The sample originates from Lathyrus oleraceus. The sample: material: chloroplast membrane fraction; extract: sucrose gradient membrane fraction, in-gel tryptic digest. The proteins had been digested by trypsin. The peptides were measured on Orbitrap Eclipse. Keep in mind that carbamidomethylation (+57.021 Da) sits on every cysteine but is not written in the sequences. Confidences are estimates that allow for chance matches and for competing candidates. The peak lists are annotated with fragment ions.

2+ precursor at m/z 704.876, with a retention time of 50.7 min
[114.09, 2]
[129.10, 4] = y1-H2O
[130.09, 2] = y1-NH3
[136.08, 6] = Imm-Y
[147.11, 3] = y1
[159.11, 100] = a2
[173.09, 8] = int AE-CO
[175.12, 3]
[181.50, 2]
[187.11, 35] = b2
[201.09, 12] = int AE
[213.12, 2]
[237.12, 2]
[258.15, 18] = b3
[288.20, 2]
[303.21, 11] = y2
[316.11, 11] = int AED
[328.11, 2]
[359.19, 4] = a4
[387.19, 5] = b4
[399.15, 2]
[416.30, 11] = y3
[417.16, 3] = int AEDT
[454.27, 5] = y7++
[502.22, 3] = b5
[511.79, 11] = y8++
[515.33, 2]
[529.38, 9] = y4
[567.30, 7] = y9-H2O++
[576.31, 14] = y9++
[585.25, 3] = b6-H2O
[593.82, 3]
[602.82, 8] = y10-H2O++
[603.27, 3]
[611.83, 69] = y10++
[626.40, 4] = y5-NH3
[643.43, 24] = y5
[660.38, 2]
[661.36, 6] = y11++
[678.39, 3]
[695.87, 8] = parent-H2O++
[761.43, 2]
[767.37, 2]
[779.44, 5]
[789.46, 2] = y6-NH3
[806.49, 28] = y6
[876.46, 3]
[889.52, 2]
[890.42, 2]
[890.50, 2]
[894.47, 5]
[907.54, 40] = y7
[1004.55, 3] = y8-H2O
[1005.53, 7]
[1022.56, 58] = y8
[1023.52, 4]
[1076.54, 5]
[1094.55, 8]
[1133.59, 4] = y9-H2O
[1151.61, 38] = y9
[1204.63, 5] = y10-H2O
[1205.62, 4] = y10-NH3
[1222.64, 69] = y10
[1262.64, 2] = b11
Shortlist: {"SVAEDTYNILRK": 0.99}
Mods: none
Molecular formula: C61H101N17O21
Monoisotopic mass: 1407.7358 Da
Backbone bonds with an ion: 11 of 11
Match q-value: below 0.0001
Observed mass: 1407.737 Da